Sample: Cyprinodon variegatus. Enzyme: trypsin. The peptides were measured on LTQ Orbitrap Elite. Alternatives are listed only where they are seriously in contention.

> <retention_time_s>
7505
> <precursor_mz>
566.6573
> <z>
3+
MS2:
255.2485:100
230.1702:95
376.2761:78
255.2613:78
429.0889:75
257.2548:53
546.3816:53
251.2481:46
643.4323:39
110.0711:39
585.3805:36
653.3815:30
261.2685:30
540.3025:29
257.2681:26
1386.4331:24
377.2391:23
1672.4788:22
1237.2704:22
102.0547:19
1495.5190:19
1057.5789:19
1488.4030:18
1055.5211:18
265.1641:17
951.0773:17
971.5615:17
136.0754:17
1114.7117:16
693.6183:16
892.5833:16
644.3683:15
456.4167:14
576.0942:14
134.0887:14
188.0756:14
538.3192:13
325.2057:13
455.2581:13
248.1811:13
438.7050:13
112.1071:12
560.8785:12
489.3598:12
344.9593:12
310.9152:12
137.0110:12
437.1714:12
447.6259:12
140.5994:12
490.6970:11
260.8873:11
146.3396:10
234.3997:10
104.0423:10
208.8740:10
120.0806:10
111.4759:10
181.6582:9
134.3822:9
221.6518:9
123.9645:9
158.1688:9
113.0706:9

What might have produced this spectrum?
[+229.1629]-FYIEGSEPGLK[+229.1629] (confidence 99%)

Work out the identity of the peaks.
* 102.0547 = immonium E
* 120.0806 = immonium F
* 136.0754 = immonium Y
* 230.1702 = intact tag
* 376.2761 = y1
* 377.2391 = b1
* 489.3598 = y2
* 540.3025 = b2
* 546.3816 = y3
* 643.4323 = y4
* 653.3815 = b3
* 1055.5211 = b7

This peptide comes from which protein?
Mitochondrial import inner membrane translocase subunit Tim21 (A0A3Q2DVZ9), residues 185 to 195.

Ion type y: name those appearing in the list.
y1, y2, y3 and y4.

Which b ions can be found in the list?
b1, b2, b3 and b7.